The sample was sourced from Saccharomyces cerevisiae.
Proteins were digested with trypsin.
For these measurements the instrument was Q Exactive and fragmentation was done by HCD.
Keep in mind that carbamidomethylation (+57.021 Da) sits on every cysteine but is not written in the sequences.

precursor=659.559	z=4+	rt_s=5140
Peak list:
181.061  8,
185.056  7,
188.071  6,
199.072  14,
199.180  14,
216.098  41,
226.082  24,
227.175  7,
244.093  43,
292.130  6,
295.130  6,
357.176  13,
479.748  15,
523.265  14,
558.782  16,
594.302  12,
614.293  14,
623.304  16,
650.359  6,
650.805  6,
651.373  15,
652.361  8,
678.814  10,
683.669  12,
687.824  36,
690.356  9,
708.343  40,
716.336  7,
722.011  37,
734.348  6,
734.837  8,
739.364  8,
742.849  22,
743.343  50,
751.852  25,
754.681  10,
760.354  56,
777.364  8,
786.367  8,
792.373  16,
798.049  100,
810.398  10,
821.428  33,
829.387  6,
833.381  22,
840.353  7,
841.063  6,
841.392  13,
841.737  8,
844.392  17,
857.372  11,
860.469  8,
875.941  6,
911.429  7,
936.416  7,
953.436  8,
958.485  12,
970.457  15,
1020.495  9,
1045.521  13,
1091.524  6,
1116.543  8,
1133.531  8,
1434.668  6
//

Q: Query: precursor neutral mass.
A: M = (m/z − 1.00728) × 4 = 2634.207 Da.

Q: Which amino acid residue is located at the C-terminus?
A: R = arginine.

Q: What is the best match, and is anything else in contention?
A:
1) NEIDDRNLYQEEASHLNSNFAR - high, 99%

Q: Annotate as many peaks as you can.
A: {"798.049": "y20+++", "760.354": "y19+++", "244.093": "b2", "216.098": "a2", "708.343": "y6", "722.011": "y18+++", "687.824": "y12++", "821.428": "y7", "751.852": "y13++", "226.082": "b2-H2O", "742.849": "y13-H2O++", "833.381": "y14++", "623.304": "y11++", "558.782": "y10++", "479.748": "y8++", "970.457": "b8", "523.265": "y9++", "614.293": "y11-H2O++", "841.392": "y21+++ iso1", "1045.521": "y9", "357.176": "b3", "958.485": "y8", "594.302": "y5", "683.669": "y17+++", "857.372": "b7", "678.814": "y12-H2O++", "953.436": "b8-NH3", "1133.531": "b9", "840.353": "b7-NH3", "292.130": "int(YQ)", "829.387": "a7", "841.063": "y21+++"}

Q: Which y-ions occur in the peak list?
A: y5, y6, y7, y8, y9, y10, y11, y12, y13, y14, y17, y18, y19, y20 and y21.

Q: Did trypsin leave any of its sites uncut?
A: 1 found, after R6.